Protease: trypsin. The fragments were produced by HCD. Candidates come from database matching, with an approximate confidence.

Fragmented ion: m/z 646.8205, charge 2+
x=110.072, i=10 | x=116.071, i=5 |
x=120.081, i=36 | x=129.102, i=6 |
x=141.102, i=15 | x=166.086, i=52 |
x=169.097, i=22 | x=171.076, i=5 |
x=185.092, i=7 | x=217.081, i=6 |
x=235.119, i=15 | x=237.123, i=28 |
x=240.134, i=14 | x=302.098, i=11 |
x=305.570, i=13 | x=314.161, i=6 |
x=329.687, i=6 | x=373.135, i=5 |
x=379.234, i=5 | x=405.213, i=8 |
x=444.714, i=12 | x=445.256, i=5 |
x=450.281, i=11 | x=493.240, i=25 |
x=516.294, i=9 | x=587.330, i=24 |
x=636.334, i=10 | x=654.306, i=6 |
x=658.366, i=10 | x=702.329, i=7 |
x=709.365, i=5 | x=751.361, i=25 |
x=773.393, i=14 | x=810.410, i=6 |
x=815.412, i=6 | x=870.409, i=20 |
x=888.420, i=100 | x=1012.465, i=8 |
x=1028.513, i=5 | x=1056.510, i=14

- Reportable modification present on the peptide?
  No, none to report.

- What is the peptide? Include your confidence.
  HPPLAAADDPAAF 0.99

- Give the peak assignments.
  - immonium H, 110.072
- immonium F, 120.081
- int. PA-CO, 141.102
- y1, 166.086
- int. PA, 169.097
- b2, 235.119
- y2, 237.123
- int. PAA, 240.134
- int. ADD, 302.098
- b3-H2O, 314.161
- b7^2, 329.687
- int. AADD, 373.135
- int. PPLA, 379.234
- y4, 405.213
- b9^2, 444.714
- b4, 445.256
- b10^2, 493.240
- b5, 516.294
- b6, 587.330
- b7, 658.366
- b8, 773.393
- b9-H2O, 870.409
- b9, 888.420
- a11, 1028.513
- b11, 1056.510

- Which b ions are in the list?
  b2, b4, b5, b6, b7, b8, b9, b10 and b11.